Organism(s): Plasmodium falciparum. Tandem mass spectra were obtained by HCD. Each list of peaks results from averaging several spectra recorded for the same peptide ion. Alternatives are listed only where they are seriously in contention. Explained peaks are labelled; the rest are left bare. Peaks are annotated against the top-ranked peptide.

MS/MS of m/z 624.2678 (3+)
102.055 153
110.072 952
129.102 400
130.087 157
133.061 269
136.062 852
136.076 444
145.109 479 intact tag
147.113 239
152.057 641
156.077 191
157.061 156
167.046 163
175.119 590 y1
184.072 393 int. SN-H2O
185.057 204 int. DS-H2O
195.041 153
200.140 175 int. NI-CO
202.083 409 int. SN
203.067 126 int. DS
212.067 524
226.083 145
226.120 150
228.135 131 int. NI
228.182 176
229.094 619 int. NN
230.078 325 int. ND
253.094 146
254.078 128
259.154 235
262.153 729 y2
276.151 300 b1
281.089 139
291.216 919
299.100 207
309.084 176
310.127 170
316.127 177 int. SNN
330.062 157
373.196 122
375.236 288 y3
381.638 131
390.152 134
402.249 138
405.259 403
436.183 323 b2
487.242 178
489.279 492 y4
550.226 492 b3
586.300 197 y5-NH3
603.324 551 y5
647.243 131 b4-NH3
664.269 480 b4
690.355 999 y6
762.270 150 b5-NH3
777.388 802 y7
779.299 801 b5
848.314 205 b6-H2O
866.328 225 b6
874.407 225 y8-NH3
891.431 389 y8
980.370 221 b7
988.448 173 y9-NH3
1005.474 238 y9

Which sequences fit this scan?
[iTRAQ4plex]-MC[Carbamidomethyl]NNDSNNSSNNISR (high, 99%)